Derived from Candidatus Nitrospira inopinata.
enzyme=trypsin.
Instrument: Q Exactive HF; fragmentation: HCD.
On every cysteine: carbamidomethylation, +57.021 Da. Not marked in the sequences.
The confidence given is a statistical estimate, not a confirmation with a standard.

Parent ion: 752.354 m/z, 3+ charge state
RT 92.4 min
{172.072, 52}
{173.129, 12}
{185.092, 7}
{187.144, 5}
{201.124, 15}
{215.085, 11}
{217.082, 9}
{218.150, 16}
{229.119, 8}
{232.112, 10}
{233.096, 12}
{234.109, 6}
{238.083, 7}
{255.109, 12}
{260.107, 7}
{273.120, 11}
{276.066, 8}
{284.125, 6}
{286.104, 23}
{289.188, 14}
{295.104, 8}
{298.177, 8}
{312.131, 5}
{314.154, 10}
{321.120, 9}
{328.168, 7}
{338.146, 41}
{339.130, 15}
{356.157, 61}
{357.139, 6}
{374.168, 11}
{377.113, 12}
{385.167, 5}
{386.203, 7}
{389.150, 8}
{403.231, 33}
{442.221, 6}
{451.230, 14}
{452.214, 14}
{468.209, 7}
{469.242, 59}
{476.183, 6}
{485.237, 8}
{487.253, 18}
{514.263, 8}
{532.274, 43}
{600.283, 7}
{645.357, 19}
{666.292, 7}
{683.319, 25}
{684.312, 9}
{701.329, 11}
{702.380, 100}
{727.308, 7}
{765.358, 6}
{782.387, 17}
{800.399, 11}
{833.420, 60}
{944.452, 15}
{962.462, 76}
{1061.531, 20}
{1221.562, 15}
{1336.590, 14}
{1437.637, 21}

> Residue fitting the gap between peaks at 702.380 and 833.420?
Taking the difference yields 131.040, in agreement with methionine (M), residue mass 131.040.

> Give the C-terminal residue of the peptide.
K, that is, lysine.

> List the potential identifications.
(+43.01)-QTTIMTVTDCVEMGIENAAK - 90%

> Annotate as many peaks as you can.
y7+ at 702.380, y9+ at 962.462, b3-H2O+ at 356.157, y8+ at 833.420, b4-H2O+ at 469.242, b1+ at 172.072, y5+ at 532.274, y4+ at 403.231, y13+ at 1437.637, y10+ at 1061.531, y6+ at 645.357, b4+ at 487.253, y2+ at 218.150, y9-H2O+ at 944.452, y11+ at 1221.562, y2-NH3+ at 201.124, y12+ at 1336.590, y3+ at 289.188, b2-H2O+ at 255.109, internal MT at 233.096, internal TDC at 377.113, internal MT-H2O at 215.085, b3+ at 374.168, b2+ at 273.120, b6-H2O+ at 701.329, b7-H2O+ at 800.399, internal CV-CO at 232.112, internal TD at 217.082, internal DC at 276.066, y5-H2O+ at 514.263, internal CVE at 389.150, internal VE at 229.119, internal CV at 260.107, b5-H2O+ at 600.283, y4-NH3+ at 386.203, b3-NH3+ at 357.139, internal VTDC at 476.183